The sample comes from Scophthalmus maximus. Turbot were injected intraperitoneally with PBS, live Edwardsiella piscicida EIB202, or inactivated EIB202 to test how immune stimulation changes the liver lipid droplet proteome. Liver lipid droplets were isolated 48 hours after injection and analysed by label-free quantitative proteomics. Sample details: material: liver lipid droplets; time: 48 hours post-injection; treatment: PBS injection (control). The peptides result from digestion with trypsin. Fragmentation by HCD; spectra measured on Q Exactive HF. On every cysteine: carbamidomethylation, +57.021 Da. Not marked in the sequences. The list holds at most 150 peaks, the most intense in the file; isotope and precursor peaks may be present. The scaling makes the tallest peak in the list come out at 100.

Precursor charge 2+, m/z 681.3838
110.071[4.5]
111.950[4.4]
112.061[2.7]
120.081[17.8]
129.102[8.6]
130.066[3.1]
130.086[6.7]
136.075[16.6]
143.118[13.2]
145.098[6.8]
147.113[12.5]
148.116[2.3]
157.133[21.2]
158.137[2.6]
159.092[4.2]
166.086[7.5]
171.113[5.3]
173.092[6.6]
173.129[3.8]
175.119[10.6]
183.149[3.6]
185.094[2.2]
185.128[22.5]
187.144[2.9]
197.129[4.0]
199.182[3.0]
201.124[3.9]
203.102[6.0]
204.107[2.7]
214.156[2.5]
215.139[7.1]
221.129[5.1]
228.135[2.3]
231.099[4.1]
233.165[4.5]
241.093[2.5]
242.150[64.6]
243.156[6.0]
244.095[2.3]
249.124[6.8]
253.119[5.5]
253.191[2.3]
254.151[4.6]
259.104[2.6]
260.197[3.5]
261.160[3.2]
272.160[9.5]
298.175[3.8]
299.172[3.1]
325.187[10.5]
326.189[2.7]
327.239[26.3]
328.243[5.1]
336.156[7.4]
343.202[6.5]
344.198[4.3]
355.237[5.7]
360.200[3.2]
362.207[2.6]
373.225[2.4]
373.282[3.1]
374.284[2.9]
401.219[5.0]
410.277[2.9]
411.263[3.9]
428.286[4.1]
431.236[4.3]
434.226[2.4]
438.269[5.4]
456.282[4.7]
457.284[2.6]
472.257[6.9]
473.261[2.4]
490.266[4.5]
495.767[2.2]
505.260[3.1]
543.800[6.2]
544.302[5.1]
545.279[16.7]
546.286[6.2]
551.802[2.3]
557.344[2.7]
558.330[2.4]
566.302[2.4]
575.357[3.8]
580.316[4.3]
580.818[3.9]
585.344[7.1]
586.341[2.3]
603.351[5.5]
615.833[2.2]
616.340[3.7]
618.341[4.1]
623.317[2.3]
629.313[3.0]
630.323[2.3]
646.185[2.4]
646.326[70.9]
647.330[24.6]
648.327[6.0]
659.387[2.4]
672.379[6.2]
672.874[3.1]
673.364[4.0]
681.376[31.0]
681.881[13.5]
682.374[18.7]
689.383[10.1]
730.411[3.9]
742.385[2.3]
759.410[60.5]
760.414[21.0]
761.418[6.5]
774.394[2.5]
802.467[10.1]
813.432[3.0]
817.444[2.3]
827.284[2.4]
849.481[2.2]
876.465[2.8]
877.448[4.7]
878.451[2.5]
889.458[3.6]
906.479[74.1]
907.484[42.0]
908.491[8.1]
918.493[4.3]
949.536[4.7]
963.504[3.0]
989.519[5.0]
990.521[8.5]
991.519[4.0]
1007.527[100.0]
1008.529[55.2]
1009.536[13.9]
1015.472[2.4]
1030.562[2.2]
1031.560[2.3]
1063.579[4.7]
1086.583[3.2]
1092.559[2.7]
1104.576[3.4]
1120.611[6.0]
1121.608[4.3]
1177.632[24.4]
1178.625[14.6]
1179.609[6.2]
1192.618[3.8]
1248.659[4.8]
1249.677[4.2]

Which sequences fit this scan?
LAGLTFITNANAR, 0.99

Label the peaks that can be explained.
immonium F 120.081
GL-28 internal 143.118
a2 157.133
a2 13C 158.137
GL internal 171.113
y1 175.119
b2 185.128
LT-28 internal 187.144
LT-18 internal 197.129
a3 214.156
LT internal 215.139
TF-28 internal 221.129
FI-28 internal 233.165
b3 242.150
b3 13C 243.156
TF internal 249.124
GLT-18 internal 254.151
FI internal 261.160
GLT internal 272.160
a4 327.239
a4 13C 328.243
LTF-18 internal 344.198
b4 355.237
y3 360.200
LTF internal 362.207
a5 428.286
y4 431.236
b5-18 438.269
b5 456.282
b5 13C 457.284
y5 545.279
y5 13C 546.286
y10-18^2+ 551.802
a6 575.357
y11-18^2+ 580.316
y11-18^2+ 13C 580.818
b6-18 585.344
b6 603.351
y12-18^2+ 615.833
y6 646.326
y6 13C 647.330
y6 13C2 648.327
p-18^2+ 672.379
p^2+ 681.376
p^2+ 13C 681.881
y7-17 742.385
y7 759.410
y7 13C 760.414
y7 13C2 761.418
y8-17 889.458
y8 906.479
y8 13C 907.484
y8 13C2 908.491
y9-18 989.519
y9 1007.527
y9 13C 1008.529
y9 13C2 1009.536
y10 1120.611
y10 13C 1121.608
y11 1177.632
y12 1248.659

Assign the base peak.
For m/z 1007.527, the assignment is y9: the last 9 residues (TFITNANAR), charge 1+.

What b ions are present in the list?
b2, b3, b4, b5 and b6.